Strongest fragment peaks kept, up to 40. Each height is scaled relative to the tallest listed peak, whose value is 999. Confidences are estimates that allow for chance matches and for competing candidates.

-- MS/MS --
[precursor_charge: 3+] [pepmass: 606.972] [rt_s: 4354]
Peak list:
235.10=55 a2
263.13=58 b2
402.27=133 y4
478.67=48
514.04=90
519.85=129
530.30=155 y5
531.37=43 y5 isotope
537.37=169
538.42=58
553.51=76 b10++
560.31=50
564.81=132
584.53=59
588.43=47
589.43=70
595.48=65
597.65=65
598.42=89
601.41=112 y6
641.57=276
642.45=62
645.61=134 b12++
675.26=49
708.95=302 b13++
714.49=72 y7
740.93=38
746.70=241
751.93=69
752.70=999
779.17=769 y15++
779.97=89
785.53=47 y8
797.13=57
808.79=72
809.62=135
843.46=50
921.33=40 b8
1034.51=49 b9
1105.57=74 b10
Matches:
#1 VYPGEDEMIALAQGGLR [90%]
PTMs: none
Chemical formula: C79H127N21O26S
From protein: Probable butyrate kinase (buk, Q18CK3)
Position in protein: 330-346
Protein's organism: Clostridioides difficile
Precursor neutral mass: 1817.894 Da
Order taken from the database: V1-Y2, P3-M8, G14-R17

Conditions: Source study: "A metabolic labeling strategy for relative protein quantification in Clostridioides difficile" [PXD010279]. Species: Clostridioides difficile 630. Recorded for this sample: strain: 630Δerm; material: cells; extract: cytosolic protein fraction; medium: brain heart infusion (BHI) complex medium; time: late exponential phase; internal standard: 15N-labelled cells grown on 15N-CDCM. Digestion protease: trypsin. Measured on LTQ Orbitrap Velos (CID). Fragment tolerance: 0.5 m/z.